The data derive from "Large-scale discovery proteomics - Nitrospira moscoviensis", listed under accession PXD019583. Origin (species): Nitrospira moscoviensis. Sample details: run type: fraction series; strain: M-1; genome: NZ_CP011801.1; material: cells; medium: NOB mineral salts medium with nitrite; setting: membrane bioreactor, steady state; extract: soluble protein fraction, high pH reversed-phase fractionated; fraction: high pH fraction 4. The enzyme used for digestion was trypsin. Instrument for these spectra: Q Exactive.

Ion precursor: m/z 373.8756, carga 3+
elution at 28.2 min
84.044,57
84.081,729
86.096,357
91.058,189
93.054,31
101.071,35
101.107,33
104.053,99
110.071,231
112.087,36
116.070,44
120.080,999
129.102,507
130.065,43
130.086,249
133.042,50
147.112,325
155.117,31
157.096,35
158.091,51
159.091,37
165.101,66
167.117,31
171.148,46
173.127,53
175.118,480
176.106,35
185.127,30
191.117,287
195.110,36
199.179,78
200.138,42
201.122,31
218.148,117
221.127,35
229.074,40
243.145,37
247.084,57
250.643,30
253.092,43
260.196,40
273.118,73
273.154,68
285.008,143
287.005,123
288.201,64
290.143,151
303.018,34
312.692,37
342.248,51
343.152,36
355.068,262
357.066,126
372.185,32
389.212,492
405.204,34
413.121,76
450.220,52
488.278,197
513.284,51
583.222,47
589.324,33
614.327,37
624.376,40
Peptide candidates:
#1 KLGMTTVVDR	99%
Mods: none | Molecular formula: C47H86N14O15S | Precursor error: -6.1 ppm | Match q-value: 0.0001 | From protein: D-arabinose 5-phosphate isomerase (kdsD, A0A0K2GFH1) | Location: 249-258 | Organism: Nitrospira moscoviensis | Residues whose order the peaks leave open: K1-T5
Annotated peaks:
175.118  y1
290.143  y2
389.212  y3
195.110  y3 2+
488.278  y4
589.324  y5
158.091  y1-NH3
273.118  y2-NH3
372.185  y3-NH3
513.284  b5-H2O
614.327  b6-H2O
101.107  a1
84.081  imm K-NH3
86.096  imm L/I
104.053  imm M
112.087  imm R-NH3